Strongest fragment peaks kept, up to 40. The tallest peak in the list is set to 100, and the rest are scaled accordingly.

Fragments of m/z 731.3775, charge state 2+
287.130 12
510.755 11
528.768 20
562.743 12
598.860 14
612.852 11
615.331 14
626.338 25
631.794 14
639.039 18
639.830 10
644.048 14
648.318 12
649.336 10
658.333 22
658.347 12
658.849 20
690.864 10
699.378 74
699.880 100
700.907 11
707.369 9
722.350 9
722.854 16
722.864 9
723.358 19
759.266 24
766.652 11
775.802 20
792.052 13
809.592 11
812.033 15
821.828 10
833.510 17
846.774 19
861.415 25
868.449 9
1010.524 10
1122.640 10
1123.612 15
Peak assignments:
m/z 699.880: prec-CH4SO²⁺ iso1
m/z 699.378: prec-CH4SO²⁺
m/z 528.768: b10-H2O²⁺
m/z 287.130: b4
m/z 658.347: b12²⁺
m/z 649.336: b12-H2O²⁺
m/z 722.864: prec-NH3²⁺
First choice: AGSALNRM(ox)KELQQ (60%)
Measured neutral mass: 1460.740 Da

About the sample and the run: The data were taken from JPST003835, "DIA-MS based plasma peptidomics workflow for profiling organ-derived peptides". The sample derives from Mus musculus. Note that the peptides were measured with no protease digestion. Measurements were performed with timsTOF HT as the instrument.